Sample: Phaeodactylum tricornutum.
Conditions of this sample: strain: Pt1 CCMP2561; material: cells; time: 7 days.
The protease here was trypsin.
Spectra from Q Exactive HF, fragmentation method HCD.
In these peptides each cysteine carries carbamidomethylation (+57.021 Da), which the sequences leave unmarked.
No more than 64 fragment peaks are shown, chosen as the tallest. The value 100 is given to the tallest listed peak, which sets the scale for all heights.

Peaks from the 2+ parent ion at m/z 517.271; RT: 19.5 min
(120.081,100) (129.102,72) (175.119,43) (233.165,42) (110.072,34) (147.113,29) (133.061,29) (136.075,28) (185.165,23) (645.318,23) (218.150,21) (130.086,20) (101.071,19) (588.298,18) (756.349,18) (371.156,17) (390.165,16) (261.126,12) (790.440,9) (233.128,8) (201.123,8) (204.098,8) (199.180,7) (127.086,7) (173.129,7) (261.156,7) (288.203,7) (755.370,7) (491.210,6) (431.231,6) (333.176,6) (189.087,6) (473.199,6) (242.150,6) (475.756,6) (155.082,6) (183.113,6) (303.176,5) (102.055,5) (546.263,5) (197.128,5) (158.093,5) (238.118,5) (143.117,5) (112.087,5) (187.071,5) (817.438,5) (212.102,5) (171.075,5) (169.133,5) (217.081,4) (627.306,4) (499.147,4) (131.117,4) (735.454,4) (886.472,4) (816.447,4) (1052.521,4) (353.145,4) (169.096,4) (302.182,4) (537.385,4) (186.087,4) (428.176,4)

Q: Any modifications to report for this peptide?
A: Negative.

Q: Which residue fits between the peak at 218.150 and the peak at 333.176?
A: Delta = 115.026; match: aspartate (D) (residue mass 115.027).

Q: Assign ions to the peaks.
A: [(147.113, "y1"), (218.150, "y2"), (333.176, "y3"), (588.298, "y6"), (645.318, "y7"), (261.156, "b2"), (129.102, "y1-H2O"), (130.086, "y1-NH3"), (201.123, "y2-NH3"), (627.306, "y7-H2O"), (755.370, "y8-H2O"), (756.349, "y8-NH3"), (233.165, "a2"), (212.102, "int. GPG"), (371.156, "int. PGTD"), (101.071, "imm Q"), (120.081, "imm F")]

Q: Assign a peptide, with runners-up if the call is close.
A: FLQGPGTDAK (prob. 99%)

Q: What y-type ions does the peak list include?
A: y1, y2, y3, y6 and y7.

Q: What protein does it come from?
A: PAS domain-containing protein (PHATRDRAFT_15977, B7GAN3), residues 43 to 52.